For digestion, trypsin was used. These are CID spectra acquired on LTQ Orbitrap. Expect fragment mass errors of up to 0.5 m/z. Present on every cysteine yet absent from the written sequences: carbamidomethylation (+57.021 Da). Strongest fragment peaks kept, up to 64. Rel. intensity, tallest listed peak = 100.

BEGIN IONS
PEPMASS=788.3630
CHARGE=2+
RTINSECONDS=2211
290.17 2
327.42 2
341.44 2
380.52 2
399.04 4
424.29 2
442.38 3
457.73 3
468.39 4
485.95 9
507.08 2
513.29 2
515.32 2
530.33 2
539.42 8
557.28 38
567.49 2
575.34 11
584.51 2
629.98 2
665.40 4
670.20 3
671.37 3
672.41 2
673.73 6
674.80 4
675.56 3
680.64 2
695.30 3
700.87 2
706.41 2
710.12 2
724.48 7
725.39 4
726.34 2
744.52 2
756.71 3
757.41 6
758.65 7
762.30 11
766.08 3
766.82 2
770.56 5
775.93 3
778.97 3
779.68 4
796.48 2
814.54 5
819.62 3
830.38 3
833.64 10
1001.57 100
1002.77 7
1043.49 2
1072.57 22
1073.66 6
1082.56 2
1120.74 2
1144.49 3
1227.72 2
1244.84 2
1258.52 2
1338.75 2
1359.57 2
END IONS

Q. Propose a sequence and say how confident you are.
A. SETDAAPAASGGDDIAK, very strong, 99%

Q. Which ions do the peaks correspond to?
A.
290.17 → a_3+
557.28 → b_6-H2O+
575.34 → b_6+
629.98 → y_14++
744.52 → y_8-H2O+
762.30 → y_8+
796.48 → b_9-H2O+
814.54 → b_9+
833.64 → y_9+
1001.57 → y_11+
1072.57 → y_12+
1073.66 → y_12+ 13C
1359.57 → y_15+

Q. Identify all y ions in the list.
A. y8, y9, y11, y12, y14 and y15.

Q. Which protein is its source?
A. Cell division coordinator CpoB (ybgF, A0A7G6RKW4, Rhizobium leguminosarum), residues 116 to 132.

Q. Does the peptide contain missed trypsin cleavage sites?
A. There are none.

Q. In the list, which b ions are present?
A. b6 and b9.